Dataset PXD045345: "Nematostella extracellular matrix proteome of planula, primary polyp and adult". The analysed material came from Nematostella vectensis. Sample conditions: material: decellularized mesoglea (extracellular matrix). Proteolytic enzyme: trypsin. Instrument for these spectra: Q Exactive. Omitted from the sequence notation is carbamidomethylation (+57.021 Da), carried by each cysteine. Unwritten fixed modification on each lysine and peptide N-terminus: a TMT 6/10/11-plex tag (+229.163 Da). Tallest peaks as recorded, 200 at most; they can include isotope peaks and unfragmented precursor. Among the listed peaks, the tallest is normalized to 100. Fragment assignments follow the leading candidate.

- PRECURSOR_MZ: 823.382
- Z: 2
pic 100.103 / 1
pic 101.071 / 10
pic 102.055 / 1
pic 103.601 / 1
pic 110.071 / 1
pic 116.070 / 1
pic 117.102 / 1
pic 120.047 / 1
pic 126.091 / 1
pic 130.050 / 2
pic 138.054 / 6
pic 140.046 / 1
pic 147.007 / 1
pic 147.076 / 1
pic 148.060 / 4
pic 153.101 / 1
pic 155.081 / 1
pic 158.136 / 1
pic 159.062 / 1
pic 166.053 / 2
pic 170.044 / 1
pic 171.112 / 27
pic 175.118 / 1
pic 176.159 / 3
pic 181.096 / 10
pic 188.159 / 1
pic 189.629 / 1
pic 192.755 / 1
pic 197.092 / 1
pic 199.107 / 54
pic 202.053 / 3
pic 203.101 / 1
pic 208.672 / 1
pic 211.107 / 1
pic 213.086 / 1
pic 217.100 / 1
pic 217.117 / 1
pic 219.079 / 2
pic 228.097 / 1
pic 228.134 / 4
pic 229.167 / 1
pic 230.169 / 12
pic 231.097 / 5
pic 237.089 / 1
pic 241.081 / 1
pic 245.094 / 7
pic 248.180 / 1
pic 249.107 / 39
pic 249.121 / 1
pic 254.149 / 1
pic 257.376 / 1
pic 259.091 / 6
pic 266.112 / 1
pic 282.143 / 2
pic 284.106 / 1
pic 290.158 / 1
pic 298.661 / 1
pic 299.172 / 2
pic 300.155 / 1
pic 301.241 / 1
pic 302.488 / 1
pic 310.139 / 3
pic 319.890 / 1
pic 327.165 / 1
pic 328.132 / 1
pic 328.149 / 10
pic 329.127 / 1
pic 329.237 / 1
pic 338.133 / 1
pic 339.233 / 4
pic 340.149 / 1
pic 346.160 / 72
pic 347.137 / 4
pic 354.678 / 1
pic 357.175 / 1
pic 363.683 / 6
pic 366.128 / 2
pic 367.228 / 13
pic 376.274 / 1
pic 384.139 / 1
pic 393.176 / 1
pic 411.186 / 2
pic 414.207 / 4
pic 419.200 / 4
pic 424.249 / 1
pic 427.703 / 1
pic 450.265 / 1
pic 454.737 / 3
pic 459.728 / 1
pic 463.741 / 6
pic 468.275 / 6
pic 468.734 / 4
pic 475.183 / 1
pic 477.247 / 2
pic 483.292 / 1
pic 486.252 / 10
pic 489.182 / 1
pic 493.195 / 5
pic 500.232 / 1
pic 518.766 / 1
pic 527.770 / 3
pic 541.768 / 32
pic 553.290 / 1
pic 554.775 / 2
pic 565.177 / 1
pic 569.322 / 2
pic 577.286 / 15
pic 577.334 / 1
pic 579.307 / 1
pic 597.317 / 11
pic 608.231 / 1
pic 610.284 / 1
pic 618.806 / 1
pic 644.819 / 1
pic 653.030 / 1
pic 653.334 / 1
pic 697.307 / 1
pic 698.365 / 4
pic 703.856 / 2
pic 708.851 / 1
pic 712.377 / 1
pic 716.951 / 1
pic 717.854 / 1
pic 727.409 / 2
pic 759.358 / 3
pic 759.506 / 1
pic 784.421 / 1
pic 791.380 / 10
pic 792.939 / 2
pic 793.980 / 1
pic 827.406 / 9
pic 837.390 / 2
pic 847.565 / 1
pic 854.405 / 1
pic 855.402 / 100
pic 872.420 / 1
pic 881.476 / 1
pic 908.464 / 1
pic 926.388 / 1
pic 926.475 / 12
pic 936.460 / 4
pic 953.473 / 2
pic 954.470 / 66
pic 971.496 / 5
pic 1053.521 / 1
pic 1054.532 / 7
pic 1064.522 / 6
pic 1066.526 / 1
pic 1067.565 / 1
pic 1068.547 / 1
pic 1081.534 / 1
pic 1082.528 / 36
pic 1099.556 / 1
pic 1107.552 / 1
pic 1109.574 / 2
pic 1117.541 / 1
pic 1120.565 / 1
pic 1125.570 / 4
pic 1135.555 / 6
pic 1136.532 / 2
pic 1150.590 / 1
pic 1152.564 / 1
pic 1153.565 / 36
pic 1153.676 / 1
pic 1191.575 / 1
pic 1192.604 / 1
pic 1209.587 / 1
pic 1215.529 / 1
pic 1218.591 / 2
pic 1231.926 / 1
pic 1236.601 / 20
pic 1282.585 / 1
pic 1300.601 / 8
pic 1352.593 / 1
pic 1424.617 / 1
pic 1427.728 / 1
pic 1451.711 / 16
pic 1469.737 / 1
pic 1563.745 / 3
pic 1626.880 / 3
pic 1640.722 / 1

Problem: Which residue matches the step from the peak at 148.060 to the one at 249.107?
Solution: It works out to 101.047, which fits threonine (T) (residue mass 101.048).

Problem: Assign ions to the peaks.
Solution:
101.071: imm Q
102.055: imm E
110.071: imm H
130.050: y1-H2O+
148.060: y1+
171.112: int. PT-CO
181.096: int. PT-H2O
199.107: int. PT
217.100: int. M[+15.9949]P-CO
219.079: int. AM[+15.9949]
228.134: int. VQ
230.169: intact tag
231.097: y2-H2O+
241.081: int. EE-H2O
245.094: int. M[+15.9949]P
249.107: y2+
259.091: int. EE
299.172: int. VQA
328.149: y3-H2O+
339.233: a1+
346.160: y3+
347.137: int. QAM[+15.9949]
357.175: int. EVQ
367.228: b1+
450.265: b2-H2O+
468.275: b2+
468.734: b6-H2O++
475.183: y4-H2O+
489.182: int. TEEE
493.195: y4+
500.232: y5-CH4SO+
541.768: b7++
569.322: a3+
577.286: b8++
579.307: b3-H2O+
597.317: b3+
791.380: precursor-CH4SO++
827.406: a5+
837.390: b5-H2O+
855.402: b5+
926.475: a6+
936.460: b6-H2O+
954.470: b6+
1054.532: a7+
1064.522: b7-H2O+
1082.528: b7+
1125.570: a8+
1135.555: b8-H2O+
1136.532: b8-NH3+
1153.565: b8+
1215.529: y11-CH4SO+
1236.601: b9-CH4SO+
1282.585: b9-H2O+
1300.601: b9+

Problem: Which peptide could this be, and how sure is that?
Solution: HTEEEVQAM[+15.9949]PTE (prob. 99%)

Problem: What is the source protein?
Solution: KOW domain-containing protein (NEMVEDRAFT_v1g236320, A7RGT2), residues 133 to 144.

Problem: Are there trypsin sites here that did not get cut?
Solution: No missed sites.

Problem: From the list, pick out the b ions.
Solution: b1, b2, b3, b5, b6, b7, b8 and b9.